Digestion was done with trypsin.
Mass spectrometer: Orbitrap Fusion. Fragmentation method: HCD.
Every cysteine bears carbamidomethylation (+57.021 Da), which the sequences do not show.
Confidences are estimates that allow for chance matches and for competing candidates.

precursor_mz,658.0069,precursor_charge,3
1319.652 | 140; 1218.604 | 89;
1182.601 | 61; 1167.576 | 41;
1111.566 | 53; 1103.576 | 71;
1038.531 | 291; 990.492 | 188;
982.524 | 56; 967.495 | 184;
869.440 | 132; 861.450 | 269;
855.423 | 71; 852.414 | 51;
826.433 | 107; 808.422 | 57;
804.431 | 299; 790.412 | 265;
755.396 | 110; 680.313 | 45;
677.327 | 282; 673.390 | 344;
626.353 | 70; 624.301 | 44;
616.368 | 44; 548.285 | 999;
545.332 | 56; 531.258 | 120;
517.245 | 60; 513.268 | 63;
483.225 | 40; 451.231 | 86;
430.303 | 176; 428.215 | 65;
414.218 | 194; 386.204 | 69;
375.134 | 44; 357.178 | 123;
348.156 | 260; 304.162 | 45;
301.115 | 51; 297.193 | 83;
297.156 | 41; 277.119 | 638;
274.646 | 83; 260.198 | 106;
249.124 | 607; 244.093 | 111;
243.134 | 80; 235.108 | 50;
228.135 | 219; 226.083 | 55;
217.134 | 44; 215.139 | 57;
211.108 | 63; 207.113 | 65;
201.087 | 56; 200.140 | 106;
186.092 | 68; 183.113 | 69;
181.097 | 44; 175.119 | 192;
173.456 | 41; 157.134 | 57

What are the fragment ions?
  175.119 y1
  304.162 y2
  451.231 y3
  548.285 y4
  274.646 y4(2+)
  677.327 y5
  790.412 y6
  861.450 y7
  990.492 y8
  1103.576 y9
  1218.604 y10
  1319.652 y11
  808.422 y14(2+)
  228.135 b2
  357.178 b3
  869.440 b8
  982.524 b9
  1111.566 b10
  1182.601 b11
  531.258 y4-NH3
  211.108 b2-NH3
  852.414 b8-NH3
  200.140 a2
  201.087 int EA
  215.139 int IE-CO
  226.083 int NE-H2O
  243.134 int IE
  244.093 int NE
  249.124 int FE-CO
  277.119 int FE
  297.193 int PAK
  513.268 int PAKTD
  626.353 int PAKTDI

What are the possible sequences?
INEPAKTDIEALEPFER
Match confidence: near certain, 99%

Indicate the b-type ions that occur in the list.
b2, b3, b8, b9, b10 and b11.